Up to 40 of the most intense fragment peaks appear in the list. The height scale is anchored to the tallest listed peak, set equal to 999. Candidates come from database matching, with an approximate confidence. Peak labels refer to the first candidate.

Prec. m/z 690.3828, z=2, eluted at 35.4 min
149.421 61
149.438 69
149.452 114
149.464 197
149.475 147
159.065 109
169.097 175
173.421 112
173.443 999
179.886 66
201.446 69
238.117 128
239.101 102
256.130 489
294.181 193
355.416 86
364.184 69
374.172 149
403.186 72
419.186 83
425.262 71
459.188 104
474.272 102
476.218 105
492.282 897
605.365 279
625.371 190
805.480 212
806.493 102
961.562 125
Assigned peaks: 294.181 [y2] | 492.282 [y4] | 605.365 [y5] | 805.480 [y7] | 961.562 [y9] | 256.130 [b2] | 419.186 [b3] | 476.218 [b4] | 474.272 [y4-H2O] | 238.117 [b2-H2O] | 239.101 [b2-NH3] | 459.188 [b4-NH3]
Peptide: [+42.0106]-VNYGVTVLPTFK
Confidence: 0.85
Runners-up: none close
Mods: acetylation on the N-terminus | Molecular formula: C66H102N14O18 | Share of listed intensity explained: 50% | Bonds covered: 7 of 11 | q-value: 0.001 | From protein: Maltose/maltodextrin-binding periplasmic protein (malE, P0AEX9) | Protein positions: 266-277 | Taxon: Escherichia coli | Order not shown by the fragments: V1-N2, T6-V7, P9-T10, F11-K12

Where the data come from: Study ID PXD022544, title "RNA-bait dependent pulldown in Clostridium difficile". Species: Clostridioides difficile 630. Sample conditions: strain: 630; material: cell lysate; extract: RNA-bait pull-down eluate (streptavidin beads). Protein digestion was performed with trypsin. Acquisition: HCD on Orbitrap Fusion.